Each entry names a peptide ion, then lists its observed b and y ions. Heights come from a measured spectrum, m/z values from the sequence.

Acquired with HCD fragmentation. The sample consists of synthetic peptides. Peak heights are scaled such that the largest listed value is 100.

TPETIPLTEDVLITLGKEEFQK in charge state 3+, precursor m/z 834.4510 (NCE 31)
147.113 = 10.7 "y1" / 199.108 = 24.2 "b2" / 275.171 = 6.2 "y2" / 328.150 = 27.2 "b3" / 422.240 = 8.3 "y3" / 429.198 = 35.3 "b4" /
540.290 = 9.9 "y9 2+" / 542.282 = 16.6 "b5" / 551.282 = 5.0 "y4" / 596.832 = 3.7 "y10 2+" / 680.325 = 4.9 "y5" / 808.420 = 7.3 "y6" /
865.441 = 33.8 "y7" / 875.467 = 11.4 "y15 2+" / 978.525 = 16.6 "y8" / 980.536 = 100.0 "y17 2+" / 1037.078 = 11.2 "y18 2+" / 1079.573 = 46.9 "y9" /
1087.601 = 9.7 "y19 2+" / 1097.536 = 13.0 "b10" / 1152.123 = 3.8 "y20 2+" / 1192.657 = 25.7 "y10" / 1196.604 = 7.8 "b11" / 1305.741 = 19.5 "y11" /
1309.689 = 5.2 "b12" / 1404.810 = 4.5 "y12" / 1519.837 = 5.6 "y13"

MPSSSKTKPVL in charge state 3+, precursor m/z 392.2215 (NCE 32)
132.102 = 41.8 "y1" / 231.170 = 9.8 "y2" / 316.133 = 2.7 "b3" / 328.223 = 50.0 "y3" / 343.234 = 5.1 "y6 2+" / 386.750 = 4.2 "y7 2+" /
430.266 = 16.4 "y8 2+" / 456.318 = 15.6 "y4" / 473.782 = 39.1 "y9 2+" / 522.308 = 100.0 "y10 2+" / 557.366 = 19.6 "y5" / 685.461 = 8.7 "y6" /
772.493 = 13.3 "y7" / 859.525 = 27.6 "y8" / 946.557 = 38.4 "y9"

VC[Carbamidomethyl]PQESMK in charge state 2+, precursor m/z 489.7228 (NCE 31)
147.113 = 7.1 "y1" / 260.106 = 22.9 "b2" / 360.173 = 13.4 "y6 2+" / 365.185 = 4.0 "y3" / 440.189 = 4.7 "y7 2+" / 494.228 = 4.0 "y4" /
719.339 = 100.0 "y6"

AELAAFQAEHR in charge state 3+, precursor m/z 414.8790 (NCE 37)
175.119 = 63.8 "y1" / 201.087 = 65.5 "b2" / 312.178 = 82.8 "y2" / 314.171 = 8.4 "b3" / 320.662 = 5.3 "y5 2+" / 385.208 = 1.9 "b4" /
394.196 = 12.6 "y6 2+" / 429.714 = 2.4 "y7 2+" / 441.220 = 21.9 "y3" / 465.233 = 1.5 "y8 2+" / 512.258 = 100.0 "y4" / 640.316 = 74.7 "y5" /
787.385 = 46.6 "y6" / 858.422 = 36.4 "y7" / 929.459 = 22.4 "y8"

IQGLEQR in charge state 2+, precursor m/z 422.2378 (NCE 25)
175.119 = 1.9 "y1" / 242.150 = 20.0 "b2" / 273.156 = 0.6 "y4 2+" / 299.171 = 3.0 "b3" / 303.178 = 7.5 "y2" / 365.696 = 9.6 "y6 2+" /
412.255 = 0.2 "b4" / 432.220 = 5.3 "y3" / 541.298 = 0.2 "b5" / 545.304 = 3.1 "y4" / 602.326 = 100.0 "y5" / 730.384 = 20.0 "y6"

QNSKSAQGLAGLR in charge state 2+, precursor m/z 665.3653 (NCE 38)
175.119 = 46.4 "y1" / 243.109 = 12.5 "b2" / 345.224 = 10.0 "y3" / 416.262 = 14.7 "y4" / 529.346 = 4.9 "y5" / 586.367 = 33.9 "y6" /
714.426 = 22.8 "y7" / 785.463 = 39.8 "y8" / 872.495 = 100.0 "y9" / 1000.590 = 15.1 "y10" / 1087.622 = 26.7 "y11"

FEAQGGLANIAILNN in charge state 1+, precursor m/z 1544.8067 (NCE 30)
247.104 = 39.7 "y2" / 277.118 = 43.0 "b2" / 348.155 = 34.3 "b3" / 703.341 = 59.2 "b7" / 774.378 = 67.9 "b8" / 888.421 = 72.6 "b9" /
1001.505 = 100.0 "b10" / 1072.542 = 65.3 "b11"

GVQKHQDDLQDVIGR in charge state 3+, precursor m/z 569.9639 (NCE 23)
157.097 = 13.1 "b2" / 175.119 = 1.2 "y1" / 232.140 = 15.6 "y2" / 285.156 = 7.1 "b3" / 339.688 = 8.4 "b6 2+" / 344.193 = 10.6 "y6 2+" /
345.224 = 35.0 "y3" / 397.201 = 22.8 "b7 2+" / 400.735 = 4.2 "y7 2+" / 444.293 = 34.5 "y4" / 454.715 = 50.7 "b8 2+" / 511.257 = 48.0 "b9 2+" /
550.310 = 5.7 "b5" / 559.320 = 100.0 "y5" / 575.286 = 55.6 "b10 2+" / 579.791 = 6.2 "y10 2+" / 632.799 = 39.1 "b11 2+" / 648.321 = 20.9 "y11 2+" /
678.368 = 2.3 "b6" / 682.334 = 19.3 "b12 2+" / 687.378 = 70.7 "y6" / 712.368 = 20.0 "y12 2+" / 738.876 = 7.2 "b13 2+" / 767.386 = 13.8 "b14 2+" /
776.397 = 40.8 "y13 2+" / 793.395 = 1.7 "b7" / 800.462 = 20.7 "y7" / 908.422 = 9.4 "b8" / 915.489 = 11.7 "y8" / 1021.506 = 12.5 "b9" /
1030.516 = 8.9 "y9"

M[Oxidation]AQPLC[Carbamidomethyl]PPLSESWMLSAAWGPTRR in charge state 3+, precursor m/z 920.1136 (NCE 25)
175.119 = 1.3 "y1" / 219.080 = 8.7 "b2" / 347.138 = 38.3 "b3" / 557.275 = 3.6 "b5" / 717.306 = 6.3 "b6" / 759.885 = 1.3 "y13 2+" /
867.923 = 1.8 "y15 2+" / 972.991 = 3.9 "y17 2+" / 1021.517 = 55.1 "y18 2+" / 1101.533 = 16.4 "y19 2+" / 1158.075 = 3.1 "y20 2+" / 1206.601 = 100.0 "y21 2+" /
1270.630 = 4.4 "y22 2+"

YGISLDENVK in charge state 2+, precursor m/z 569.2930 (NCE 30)
147.113 = 12.6 "y1" / 221.092 = 27.7 "b2" / 246.181 = 2.8 "y2" / 334.176 = 8.0 "b3" / 360.224 = 4.8 "y3" / 421.208 = 5.2 "b4" /
489.267 = 9.5 "y4" / 604.294 = 21.2 "y5" / 717.378 = 24.8 "y6" / 804.410 = 100.0 "y7" / 917.494 = 14.7 "y8" / 974.515 = 38.7 "y9"